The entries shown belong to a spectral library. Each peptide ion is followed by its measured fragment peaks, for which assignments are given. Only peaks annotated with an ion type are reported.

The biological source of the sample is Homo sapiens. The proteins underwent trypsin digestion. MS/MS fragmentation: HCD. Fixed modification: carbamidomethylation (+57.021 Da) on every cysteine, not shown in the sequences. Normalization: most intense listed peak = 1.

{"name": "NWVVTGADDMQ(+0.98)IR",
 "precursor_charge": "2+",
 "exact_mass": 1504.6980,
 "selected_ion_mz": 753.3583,
 "mz": [273.13, 283.12, 284.10, 288.20, 301.13, 383.17, 400.20, 499.26, 548.29, 663.31, 906.40, 1007.44, 1106.52, 1205.58],
 "abundance": [0.576, 0.056, 0.064, 0.126, 0.852, 0.058, 0.721, 0.142, 0.077, 0.138, 0.437, 1.000, 0.945, 0.679],
 "annotation": ["a2", "b2-18", "b2-17", "y2", "b2", "b3-17", "b3", "b4", "y4", "y5", "y8", "y9", "y10", "y11"]}
P(correct): 99%

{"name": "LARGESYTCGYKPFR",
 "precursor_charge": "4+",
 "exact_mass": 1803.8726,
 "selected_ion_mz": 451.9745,
 "mz": [133.04, 136.08, 175.12, 402.21, 414.21, 419.24, 464.23, 514.75, 527.29, 540.92, 547.34, 564.60, 586.33, 596.31, 614.33, 710.40, 767.42, 927.45, 1028.50],
 "abundance": [0.096, 0.684, 0.266, 0.095, 0.120, 0.851, 0.268, 0.333, 0.255, 0.119, 0.350, 1.000, 0.125, 0.205, 0.307, 0.160, 0.582, 0.323, 0.098],
 "annotation": ["imm(C(cam))", "imm(Y)", "y1", "y3-17", "internal-ARGE", "y3", "y7(2+)", "y8(2+)", "b5", "y13(3+)", "y4", "y14(3+)", "a6", "b6-18", "b6", "y5", "y6", "y7", "y8"]}
P(correct): 99%